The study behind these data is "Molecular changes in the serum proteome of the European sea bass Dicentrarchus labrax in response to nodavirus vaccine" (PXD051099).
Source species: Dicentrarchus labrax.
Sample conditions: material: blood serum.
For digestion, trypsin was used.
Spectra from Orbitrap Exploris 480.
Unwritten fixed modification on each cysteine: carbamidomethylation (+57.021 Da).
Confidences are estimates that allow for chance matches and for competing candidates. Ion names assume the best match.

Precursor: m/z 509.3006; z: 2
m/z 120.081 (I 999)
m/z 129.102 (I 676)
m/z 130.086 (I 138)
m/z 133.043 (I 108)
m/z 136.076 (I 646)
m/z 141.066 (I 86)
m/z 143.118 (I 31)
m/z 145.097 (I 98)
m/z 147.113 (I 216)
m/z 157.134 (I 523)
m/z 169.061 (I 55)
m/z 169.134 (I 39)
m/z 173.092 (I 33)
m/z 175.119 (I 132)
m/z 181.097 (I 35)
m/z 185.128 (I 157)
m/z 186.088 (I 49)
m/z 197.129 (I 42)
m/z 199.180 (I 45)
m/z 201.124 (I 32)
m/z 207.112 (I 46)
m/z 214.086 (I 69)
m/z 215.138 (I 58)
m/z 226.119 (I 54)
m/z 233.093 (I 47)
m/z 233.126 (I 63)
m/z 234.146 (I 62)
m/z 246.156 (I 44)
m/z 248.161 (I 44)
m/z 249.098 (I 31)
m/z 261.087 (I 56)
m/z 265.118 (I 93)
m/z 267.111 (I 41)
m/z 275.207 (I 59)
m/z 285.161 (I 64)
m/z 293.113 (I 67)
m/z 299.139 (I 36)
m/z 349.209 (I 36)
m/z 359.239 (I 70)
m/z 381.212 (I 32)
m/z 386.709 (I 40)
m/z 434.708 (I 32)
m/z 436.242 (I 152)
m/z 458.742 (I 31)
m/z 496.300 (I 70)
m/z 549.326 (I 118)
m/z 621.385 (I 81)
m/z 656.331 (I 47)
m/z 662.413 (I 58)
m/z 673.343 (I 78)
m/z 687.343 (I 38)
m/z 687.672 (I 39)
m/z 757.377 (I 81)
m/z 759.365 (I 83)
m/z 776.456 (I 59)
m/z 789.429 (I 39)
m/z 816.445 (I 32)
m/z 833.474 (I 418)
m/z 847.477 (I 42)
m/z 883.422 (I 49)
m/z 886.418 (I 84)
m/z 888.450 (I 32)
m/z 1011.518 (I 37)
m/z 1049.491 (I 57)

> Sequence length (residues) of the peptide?
10 amino acid residues.

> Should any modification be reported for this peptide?
None.

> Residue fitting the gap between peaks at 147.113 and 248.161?
Peak-to-peak difference 101.048; matches threonine (T), residue mass 101.048.

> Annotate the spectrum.
* 147.11 = y(1) +K
* 248.16 = y(2) +T
* 349.21 = y(3) +T
* 436.24 = y(4) +S
* 549.33 = y(5) +I
* 662.41 = y(6) +L
* 776.46 = y(7) +N
* 833.47 = y(8) +G
* 185.13 = b(2) +AL
* 129.10 = y(1)-H2O
* 130.09 = y(1)-NH3
* 816.45 = y(8)-NH3
* 157.13 = a(2)

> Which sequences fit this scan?
ALGNLISTTK [very strong]

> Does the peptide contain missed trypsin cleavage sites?
No missed cleavages.

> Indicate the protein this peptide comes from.
Talin 1 (A0A8C4IDA6), residues 2114 to 2123; number of other genes with the same peptide: 9.

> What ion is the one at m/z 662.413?
m/z 662.413 corresponds to y(6), i.e. the last 6 residues (LISTTK), charge 1+.

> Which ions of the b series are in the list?
b2.